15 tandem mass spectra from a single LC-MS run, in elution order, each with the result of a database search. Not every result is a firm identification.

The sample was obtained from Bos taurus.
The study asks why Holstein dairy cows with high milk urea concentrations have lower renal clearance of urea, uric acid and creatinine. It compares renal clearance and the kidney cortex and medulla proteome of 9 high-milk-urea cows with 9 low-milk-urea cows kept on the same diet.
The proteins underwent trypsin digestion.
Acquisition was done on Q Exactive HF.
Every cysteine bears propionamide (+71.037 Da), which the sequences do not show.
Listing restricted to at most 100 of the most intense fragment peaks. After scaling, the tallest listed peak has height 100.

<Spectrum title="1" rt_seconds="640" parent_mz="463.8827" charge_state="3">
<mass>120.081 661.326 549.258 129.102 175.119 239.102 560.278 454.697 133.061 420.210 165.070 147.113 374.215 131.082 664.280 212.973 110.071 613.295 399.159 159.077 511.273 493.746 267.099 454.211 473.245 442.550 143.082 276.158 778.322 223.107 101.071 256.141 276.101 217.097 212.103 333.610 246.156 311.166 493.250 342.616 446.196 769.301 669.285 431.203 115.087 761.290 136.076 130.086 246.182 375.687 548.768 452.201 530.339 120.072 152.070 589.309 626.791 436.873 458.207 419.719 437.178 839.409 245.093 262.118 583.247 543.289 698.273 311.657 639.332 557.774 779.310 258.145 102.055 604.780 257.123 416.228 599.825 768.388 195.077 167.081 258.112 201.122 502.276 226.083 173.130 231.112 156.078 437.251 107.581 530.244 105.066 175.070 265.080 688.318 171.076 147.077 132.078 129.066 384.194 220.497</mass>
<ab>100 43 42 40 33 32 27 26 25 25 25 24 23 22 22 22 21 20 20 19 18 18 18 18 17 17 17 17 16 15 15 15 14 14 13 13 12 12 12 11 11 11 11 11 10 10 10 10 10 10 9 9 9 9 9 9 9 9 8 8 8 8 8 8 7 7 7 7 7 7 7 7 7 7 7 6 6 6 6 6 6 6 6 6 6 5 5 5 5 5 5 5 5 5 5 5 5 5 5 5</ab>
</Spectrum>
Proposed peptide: M(ox)QQFAQ(deam)QHQAR (prob. 0.90)
Interpreted peaks:
- 101.071: immonium Q
- 110.071: immonium H
- 120.081: immonium F
- 175.119: y1
- 212.103: b2-CH4SO
- 246.156: y2
- 256.141: y4++
- 276.101: b2
- 311.657: y5-NH3++
- 374.215: y3
- 420.210: y7++
- 442.550: precursor-CH4SO+++
- 458.207: precursor-NH3+++
- 493.746: y8++
- 511.273: y4
- 549.258: y9-NH3++
- 557.774: y9++
- 613.295: y10-NH3++
- 639.332: y5
- 839.409: y7

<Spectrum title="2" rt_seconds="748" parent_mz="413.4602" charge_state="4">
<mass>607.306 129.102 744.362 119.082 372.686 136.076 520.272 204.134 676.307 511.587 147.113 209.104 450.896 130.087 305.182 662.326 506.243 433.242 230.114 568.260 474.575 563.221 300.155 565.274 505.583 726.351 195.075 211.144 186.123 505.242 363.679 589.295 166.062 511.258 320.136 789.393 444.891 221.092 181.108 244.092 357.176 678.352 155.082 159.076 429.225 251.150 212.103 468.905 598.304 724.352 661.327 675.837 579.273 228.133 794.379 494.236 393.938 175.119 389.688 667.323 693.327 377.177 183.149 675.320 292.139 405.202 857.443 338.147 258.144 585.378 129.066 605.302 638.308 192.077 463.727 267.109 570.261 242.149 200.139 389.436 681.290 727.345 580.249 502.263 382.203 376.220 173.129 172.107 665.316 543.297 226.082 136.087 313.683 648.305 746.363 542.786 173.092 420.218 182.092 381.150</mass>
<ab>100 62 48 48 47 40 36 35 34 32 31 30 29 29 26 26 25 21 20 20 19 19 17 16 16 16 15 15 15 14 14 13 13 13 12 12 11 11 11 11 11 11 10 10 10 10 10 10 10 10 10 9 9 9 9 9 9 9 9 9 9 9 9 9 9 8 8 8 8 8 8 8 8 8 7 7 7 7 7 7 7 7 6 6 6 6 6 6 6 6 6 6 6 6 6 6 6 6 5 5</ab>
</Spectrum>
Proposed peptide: TQAHENIIHSSGATGK (prob. 0.99)
Interpreted peaks:
- 129.066: int GA
- 129.102: y1-H2O
- 130.087: y1-NH3
- 147.113: y1
- 155.082: int AT-H2O
- 159.076: int TG
- 173.092: int AT
- 181.108: int AH-CO
- 186.123: y2-H2O
- 200.139: int NI-CO
- 204.134: y2
- 209.104: int AH
- 212.103: b2-H2O
- 226.082: int EN-H2O
- 228.133: int NI
- 230.114: b2
- 244.092: int EN
- 251.150: int IH
- 267.109: int HE
- 305.182: y3
- 320.136: int AHE-H2O
- 338.147: int AHE
- 357.176: int ENI
- 363.679: y8-H2O++
- 372.686: y8++
- 376.220: y4
- 381.150: int HEN
- 420.218: y9-H2O++
- 429.225: y9++
- 433.242: y5
- 450.896: y13+++
- 474.575: y14+++
- 494.236: int HENI
- 502.263: y6-H2O
- 520.272: y6
- 542.786: y11++
- 589.295: y7-H2O
- 598.304: y12-H2O++
- 607.306: y7
- 638.308: b12++
- 665.316: b13-NH3++
- 667.323: y13-NH3++
- 675.837: y13++
- 681.290: b6
- 724.352: b14++
- 726.351: y8-H2O
- 727.345: y8-NH3
- 744.362: y8
- 794.379: b7
- 857.443: y9

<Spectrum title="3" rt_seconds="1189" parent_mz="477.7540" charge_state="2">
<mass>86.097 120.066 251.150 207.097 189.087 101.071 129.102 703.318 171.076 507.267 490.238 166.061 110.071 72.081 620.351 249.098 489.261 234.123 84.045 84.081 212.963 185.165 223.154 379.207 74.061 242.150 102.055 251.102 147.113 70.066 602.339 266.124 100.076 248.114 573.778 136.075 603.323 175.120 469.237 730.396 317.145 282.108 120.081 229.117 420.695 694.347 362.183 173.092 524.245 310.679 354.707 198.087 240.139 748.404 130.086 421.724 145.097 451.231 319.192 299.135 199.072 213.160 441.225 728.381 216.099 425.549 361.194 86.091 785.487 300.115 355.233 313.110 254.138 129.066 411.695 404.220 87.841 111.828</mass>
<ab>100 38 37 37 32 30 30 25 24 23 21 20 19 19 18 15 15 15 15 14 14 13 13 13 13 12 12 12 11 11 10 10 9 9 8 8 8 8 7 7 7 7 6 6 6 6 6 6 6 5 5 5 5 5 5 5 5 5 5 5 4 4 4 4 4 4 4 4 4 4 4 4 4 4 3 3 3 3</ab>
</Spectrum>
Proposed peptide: QHLQIQST (prob. 0.99)
Interpreted peaks:
- 74.061: immonium T
- 84.045: immonium Q-NH3
- 86.097: immonium L/I
- 101.071: a1
- 102.055: y1-H2O
- 110.071: immonium H
- 120.066: y1
- 189.087: y2-H2O
- 198.087: int QS-H2O
- 207.097: y2
- 216.099: int QS
- 223.154: int HL-CO
- 242.150: int LQ
- 248.114: b2-H2O
- 249.098: b2-NH3
- 251.150: int HL
- 254.138: b4++
- 266.124: b2
- 310.679: b5++
- 317.145: y3-H2O
- 355.233: int LQI
- 361.194: b3-H2O
- 362.183: b3-NH3
- 379.207: b3
- 469.237: precursor-NH3++
- 489.261: b4-H2O
- 490.238: b4-NH3
- 507.267: b4
- 602.339: b5-H2O
- 603.323: b5-NH3
- 620.351: b5
- 730.396: b6-H2O
- 748.404: b6

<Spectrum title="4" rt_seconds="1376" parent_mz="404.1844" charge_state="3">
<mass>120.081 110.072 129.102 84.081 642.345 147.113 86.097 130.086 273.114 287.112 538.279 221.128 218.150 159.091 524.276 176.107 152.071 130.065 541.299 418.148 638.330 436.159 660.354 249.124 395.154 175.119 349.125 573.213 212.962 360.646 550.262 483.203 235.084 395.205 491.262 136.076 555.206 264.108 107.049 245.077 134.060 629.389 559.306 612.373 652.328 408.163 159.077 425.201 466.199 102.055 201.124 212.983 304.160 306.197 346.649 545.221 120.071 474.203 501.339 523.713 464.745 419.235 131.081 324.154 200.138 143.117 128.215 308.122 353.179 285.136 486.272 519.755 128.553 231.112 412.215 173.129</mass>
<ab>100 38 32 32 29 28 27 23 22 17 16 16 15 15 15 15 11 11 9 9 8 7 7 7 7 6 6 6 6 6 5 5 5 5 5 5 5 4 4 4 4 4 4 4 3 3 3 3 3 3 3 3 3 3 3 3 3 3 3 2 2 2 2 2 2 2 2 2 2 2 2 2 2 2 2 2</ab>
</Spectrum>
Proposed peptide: HN(-nh3)GGSHFSWAK (prob. 0.70)
Interpreted peaks:
- 84.081: immonium K-NH3
- 110.072: immonium H
- 120.081: immonium F
- 129.102: y1-H2O
- 130.086: y1-NH3
- 147.113: y1
- 159.091: immonium W
- 200.138: y2-H2O
- 201.124: y2-NH3
- 218.150: y2
- 235.084: b2
- 264.108: a3
- 285.136: int HF
- 287.112: b6++
- 349.125: b4
- 360.646: b7++
- 395.154: b8-H2O++
- 408.163: a5
- 418.148: b5-H2O
- 436.159: b5
- 491.262: y4
- 523.713: b10-H2O++
- 545.221: a6
- 555.206: b6-H2O
- 573.213: b6
- 638.330: y5

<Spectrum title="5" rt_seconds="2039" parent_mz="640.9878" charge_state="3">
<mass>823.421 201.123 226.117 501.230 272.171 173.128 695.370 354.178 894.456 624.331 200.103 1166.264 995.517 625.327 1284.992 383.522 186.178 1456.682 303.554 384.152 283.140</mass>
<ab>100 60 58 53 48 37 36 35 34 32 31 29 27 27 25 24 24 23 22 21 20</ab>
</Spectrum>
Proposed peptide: VTN(deam)GQPQQATAGAASGGYIK at M+1 (prob. 0.85)
Interpreted peaks:
- 173.128: a2
- 200.103: int QA
- 201.123: b2
- 226.117: int QP
- 283.140: int GQP
- 354.178: int QPQ
- 501.230: b5
- 624.331: y6
- 695.370: y7
- 823.421: y9
- 894.456: y10
- 995.517: y11

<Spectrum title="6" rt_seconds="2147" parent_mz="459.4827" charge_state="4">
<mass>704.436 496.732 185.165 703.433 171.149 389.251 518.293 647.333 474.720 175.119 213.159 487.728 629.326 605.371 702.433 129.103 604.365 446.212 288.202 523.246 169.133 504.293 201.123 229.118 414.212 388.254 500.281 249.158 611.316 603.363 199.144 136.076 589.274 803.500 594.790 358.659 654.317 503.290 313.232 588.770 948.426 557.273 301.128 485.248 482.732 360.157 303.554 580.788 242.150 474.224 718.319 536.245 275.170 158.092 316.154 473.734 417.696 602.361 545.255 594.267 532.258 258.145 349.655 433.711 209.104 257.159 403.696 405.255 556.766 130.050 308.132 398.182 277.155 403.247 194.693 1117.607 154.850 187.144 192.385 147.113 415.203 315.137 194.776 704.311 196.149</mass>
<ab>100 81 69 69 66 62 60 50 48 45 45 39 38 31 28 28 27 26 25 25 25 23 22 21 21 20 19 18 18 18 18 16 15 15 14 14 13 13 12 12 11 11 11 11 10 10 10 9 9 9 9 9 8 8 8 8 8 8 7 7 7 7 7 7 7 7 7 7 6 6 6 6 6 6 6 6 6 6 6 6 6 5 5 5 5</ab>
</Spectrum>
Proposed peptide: YLHAPDHGTPVEETLR (prob. 0.99)
Interpreted peaks:
- 136.076: immonium Y
- 158.092: y1-NH3
- 175.119: y1
- 249.158: a2
- 277.155: b2
- 288.202: y2
- 389.251: y3
- 414.212: b3
- 417.696: b7++
- 446.212: b8++
- 485.248: b4
- 487.728: b9-H2O++
- 496.732: b9++
- 500.281: y4-H2O
- 518.293: y4
- 536.245: b10-H2O++
- 545.255: b10++
- 594.790: b11++
- 629.326: y5-H2O
- 647.333: y5

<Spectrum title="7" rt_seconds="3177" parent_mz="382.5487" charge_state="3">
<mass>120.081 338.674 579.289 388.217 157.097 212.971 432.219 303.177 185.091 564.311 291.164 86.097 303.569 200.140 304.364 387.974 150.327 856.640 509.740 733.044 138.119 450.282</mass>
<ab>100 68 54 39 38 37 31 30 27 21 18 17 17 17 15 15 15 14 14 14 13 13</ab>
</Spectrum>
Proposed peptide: SPGKAAAMKQR at M+1 (prob. 0.55)
Interpreted peaks:
- 157.097: a2
- 185.091: b2
- 303.177: y2
- 388.217: y7++

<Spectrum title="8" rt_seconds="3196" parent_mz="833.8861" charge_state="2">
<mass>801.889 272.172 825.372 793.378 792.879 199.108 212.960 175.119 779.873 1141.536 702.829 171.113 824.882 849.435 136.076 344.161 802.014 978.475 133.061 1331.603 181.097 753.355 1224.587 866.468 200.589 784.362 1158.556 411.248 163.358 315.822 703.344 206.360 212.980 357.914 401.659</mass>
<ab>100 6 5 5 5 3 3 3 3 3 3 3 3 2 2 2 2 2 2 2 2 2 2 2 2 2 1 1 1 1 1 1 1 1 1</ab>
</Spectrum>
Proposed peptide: PTYM(ox)YEFQYRPR (prob. 0.90)
Interpreted peaks:
- 136.076: immonium Y
- 171.113: a2
- 175.119: y1
- 181.097: b2-H2O
- 199.108: b2
- 272.172: y2
- 344.161: b3-H2O
- 411.248: y3-NH3
- 801.889: precursor-CH4SO++
- 824.882: precursor-H2O++
- 825.372: precursor-NH3++
- 849.435: y6-NH3
- 866.468: y6
- 978.475: y7-NH3
- 1141.536: y8-NH3
- 1331.603: b10-CH4SO

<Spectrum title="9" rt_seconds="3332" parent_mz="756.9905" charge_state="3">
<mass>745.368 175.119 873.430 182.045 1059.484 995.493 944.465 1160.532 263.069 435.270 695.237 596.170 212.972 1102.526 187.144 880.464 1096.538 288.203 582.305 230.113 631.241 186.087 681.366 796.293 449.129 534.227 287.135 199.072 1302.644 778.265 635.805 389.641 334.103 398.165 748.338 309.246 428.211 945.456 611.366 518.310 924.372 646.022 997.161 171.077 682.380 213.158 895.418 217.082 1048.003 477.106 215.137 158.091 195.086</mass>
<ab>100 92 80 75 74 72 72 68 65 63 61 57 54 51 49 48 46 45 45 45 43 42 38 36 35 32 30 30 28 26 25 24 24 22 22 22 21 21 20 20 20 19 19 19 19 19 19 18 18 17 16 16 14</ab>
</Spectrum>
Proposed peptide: DMGEM(diox)VTQGQTDAQYM(ox)FLR (prob. 0.55); else DM(diox)GEMVTQGQTDAQYM(ox)FLR (prob. 0.30)
Interpreted peaks (first sequence):
- 158.091: y1-NH3
- 175.119: y1
- 186.087: int QG
- 199.072: int TD-H2O
- 217.082: int TD
- 230.113: int TQ
- 287.135: int TQG
- 288.203: y2
- 435.270: y3
- 518.310: y4-CH4SO
- 582.305: y4
- 596.170: b5
- 635.805: y10-H2O++
- 695.237: b6
- 745.368: y5
- 778.265: b7-H2O
- 796.293: b7
- 873.430: y6
- 880.464: y7-CH4SO
- 944.465: y7
- 995.493: y8-CH4SO
- 1059.484: y8
- 1096.538: y9-CH4SO
- 1160.532: y9

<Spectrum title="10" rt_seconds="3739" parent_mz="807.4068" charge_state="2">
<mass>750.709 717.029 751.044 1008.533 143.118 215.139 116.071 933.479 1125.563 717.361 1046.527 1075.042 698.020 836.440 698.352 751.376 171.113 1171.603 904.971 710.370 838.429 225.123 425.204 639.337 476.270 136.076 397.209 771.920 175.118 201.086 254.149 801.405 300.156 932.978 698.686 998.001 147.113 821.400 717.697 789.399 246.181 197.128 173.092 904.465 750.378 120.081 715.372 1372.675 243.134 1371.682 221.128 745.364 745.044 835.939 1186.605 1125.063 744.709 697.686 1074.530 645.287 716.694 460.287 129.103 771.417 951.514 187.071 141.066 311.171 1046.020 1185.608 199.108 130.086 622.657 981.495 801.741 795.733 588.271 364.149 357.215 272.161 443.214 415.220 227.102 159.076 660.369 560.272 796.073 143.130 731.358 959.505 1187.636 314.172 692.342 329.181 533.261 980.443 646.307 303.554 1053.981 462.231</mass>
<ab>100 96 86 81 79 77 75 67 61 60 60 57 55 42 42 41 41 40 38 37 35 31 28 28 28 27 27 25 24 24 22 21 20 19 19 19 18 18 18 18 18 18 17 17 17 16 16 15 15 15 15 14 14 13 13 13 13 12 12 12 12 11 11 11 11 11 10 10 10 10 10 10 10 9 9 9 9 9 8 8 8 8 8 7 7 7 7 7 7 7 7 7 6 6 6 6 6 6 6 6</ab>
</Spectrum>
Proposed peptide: ELGE(me)YGLQAYTEVK (prob. 0.90)
Interpreted peaks:
- 129.103: y1-H2O
- 130.086: y1-NH3
- 136.076: immonium Y
- 147.113: y1
- 215.139: a2
- 225.123: b2-H2O
- 243.134: b2
- 246.181: y2
- 272.161: a3
- 300.156: b3
- 314.172: int LGE(me)
- 357.215: y3-H2O
- 364.149: int GE(me)Y
- 415.220: a4
- 425.204: b4-H2O
- 443.214: b4
- 462.231: int YGLQ
- 476.270: y4
- 588.271: b5-H2O
- 639.337: y5
- 645.287: b6-H2O
- 710.370: y6
- 821.400: y7-NH3
- 838.429: y7
- 951.514: y8
- 1008.533: y9
- 1171.603: y10
- 1371.682: y12
- 1372.675: y12 M+1

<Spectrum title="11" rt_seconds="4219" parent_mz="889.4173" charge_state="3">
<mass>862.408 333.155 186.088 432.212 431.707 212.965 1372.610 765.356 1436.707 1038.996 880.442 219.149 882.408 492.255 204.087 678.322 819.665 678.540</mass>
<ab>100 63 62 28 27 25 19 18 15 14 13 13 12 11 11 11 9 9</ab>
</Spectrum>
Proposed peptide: GQFVPVGGTWVEM(ox)DGNLPSGESMVR at M+1 (prob. 0.75); else GQFVPVGGTW(ox)VEMDGNLPSGESMVR at M+1 (prob. 0.10)
Interpreted peaks (first sequence):
- 186.088: b2
- 333.155: b3
- 431.707: y8++
- 432.212: y8++ M+1
- 492.255: y4
- 678.322: y6
- 765.356: y7
- 862.408: y8

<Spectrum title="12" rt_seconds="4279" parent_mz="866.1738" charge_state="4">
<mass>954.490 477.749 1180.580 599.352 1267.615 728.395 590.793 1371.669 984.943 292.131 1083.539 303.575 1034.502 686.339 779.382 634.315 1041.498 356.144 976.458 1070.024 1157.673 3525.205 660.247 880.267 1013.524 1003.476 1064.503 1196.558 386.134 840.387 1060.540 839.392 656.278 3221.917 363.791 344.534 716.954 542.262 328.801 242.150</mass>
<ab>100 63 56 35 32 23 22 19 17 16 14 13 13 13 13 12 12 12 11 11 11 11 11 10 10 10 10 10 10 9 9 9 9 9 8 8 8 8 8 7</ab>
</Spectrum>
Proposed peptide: ISAEDADAPSSPNSHVVYQLLSPEPEEPAE(me)LR (prob. 0.35)
Interpreted peaks:
- 242.150: int QL
- 292.131: int YQ
- 356.144: int EPE
- 477.749: y8++
- 542.262: y9++
- 590.793: y10++
- 599.352: y5
- 634.315: y11++
- 728.395: y6
- 839.392: b17++
- 954.490: y8
- 984.943: b19++
- 1041.498: b20++
- 1060.540: y18++
- 1083.539: y9
- 1180.580: y10
- 1267.615: y11
- 1371.669: y25-H2O++

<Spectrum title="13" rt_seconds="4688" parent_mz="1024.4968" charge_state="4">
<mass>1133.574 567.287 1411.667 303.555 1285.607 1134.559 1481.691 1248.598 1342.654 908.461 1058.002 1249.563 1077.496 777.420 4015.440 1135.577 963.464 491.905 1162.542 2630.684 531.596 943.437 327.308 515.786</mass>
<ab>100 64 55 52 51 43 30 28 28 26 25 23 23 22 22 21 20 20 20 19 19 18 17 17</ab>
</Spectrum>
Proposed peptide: TFPN(deam)HYSIVTGLYPESHGIIDNNIYDPQMNANFALK (prob. 0.50)
Interpreted peaks:
- 567.287: y10++
- 777.420: y7
- 908.461: y8
- 943.437: b8-H2O
- 1058.002: b19++
- 1133.574: y10
- 1248.598: y11
- 1342.654: b24++
- 1411.667: y12
- 1481.691: b26++

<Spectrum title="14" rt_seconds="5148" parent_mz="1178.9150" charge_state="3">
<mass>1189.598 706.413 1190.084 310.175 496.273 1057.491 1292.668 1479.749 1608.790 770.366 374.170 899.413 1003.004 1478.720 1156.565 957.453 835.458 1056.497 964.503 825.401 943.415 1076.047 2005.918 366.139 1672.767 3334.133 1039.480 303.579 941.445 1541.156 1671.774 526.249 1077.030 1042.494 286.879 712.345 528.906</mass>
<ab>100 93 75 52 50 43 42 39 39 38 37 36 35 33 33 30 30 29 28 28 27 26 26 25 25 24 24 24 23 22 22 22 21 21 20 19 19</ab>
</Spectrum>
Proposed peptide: VDGWEQDLLVPEFPEGLEWLNTEEPISVYK at M+3 (prob. 0.50); else VDGWEQDLLVPEFPEGLEWLN(deam)TEEPISVYK at M+2 (prob. 0.40)
Interpreted peaks (first sequence):
- 310.175: y2
- 374.170: int PEF
- 496.273: y4
- 526.249: int PEGLE
- 706.413: y6
- 835.458: y7
- 943.415: b8
- 964.503: y8
- 1039.480: b9-NH3
- 1056.497: b9
- 1057.491: b9 M+1
- 1076.047: y18++
- 1292.668: y11

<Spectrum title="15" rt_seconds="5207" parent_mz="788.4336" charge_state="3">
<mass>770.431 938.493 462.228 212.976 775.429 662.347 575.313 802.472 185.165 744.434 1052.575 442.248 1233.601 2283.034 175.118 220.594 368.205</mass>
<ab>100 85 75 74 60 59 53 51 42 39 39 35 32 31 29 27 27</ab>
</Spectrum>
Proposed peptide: VLEGQLLETISQLYLSLGTER at M+1 (prob. 0.90)
Interpreted peaks:
- 175.118: y1
- 185.165: a2
- 462.228: y4
- 575.313: y5
- 662.347: y6
- 775.429: y7
- 938.493: y8